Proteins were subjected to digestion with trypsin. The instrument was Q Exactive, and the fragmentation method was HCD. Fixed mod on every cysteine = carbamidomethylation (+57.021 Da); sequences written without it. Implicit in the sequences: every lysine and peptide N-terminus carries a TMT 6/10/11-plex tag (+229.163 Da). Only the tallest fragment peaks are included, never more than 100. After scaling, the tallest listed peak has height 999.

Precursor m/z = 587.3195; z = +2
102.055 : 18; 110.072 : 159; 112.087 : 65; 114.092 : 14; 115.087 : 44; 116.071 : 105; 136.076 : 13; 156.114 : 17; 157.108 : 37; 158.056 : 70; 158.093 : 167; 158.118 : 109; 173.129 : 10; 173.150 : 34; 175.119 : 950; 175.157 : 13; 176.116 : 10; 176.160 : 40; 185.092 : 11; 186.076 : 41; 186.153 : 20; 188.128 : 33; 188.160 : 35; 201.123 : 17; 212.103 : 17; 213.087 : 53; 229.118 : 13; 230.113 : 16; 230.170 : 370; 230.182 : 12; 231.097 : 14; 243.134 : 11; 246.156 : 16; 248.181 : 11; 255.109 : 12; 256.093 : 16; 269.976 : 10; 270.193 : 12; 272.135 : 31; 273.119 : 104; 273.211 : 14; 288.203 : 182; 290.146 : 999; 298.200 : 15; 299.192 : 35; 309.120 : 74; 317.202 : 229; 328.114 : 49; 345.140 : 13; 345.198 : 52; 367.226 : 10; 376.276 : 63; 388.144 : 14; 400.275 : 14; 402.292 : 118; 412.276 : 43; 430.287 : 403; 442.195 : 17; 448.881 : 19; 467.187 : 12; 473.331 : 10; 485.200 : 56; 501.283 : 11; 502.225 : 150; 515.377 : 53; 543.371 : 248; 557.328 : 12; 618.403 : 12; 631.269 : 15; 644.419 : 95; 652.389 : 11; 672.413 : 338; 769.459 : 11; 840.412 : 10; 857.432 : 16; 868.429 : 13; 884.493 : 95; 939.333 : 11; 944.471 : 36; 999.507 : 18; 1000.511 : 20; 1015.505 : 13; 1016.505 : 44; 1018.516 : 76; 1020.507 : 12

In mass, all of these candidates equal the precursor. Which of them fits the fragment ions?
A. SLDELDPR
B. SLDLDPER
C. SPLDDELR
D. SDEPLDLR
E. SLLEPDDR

Choose E, SLLEPDDR. Matched b and y ions by option: 5 for A, 5 for B, 5 for C, 5 for D and 11 for E.

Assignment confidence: 99%
Assigned peaks: 102.06 Imm-E; 112.09 Imm-R-17; 157.11 y1-18; 158.09 y1-17; 175.12 y1; 185.09 internal PD-28; 213.09 internal PD; 230.17 whole tag; 243.13 internal LE; 272.14 y2-18; 273.12 y2-17; 290.15 y2; 317.20 b1; 328.11 internal PDD; 388.14 y3-17; 402.29 a2; 412.28 b2-18; 430.29 b2; 485.20 y4-17; 502.23 y4; 515.38 a3; 543.37 b3; 631.27 y5; 644.42 a4; 672.41 b4; 769.46 b5; 840.41 y7-17; 857.43 y7; 884.49 b6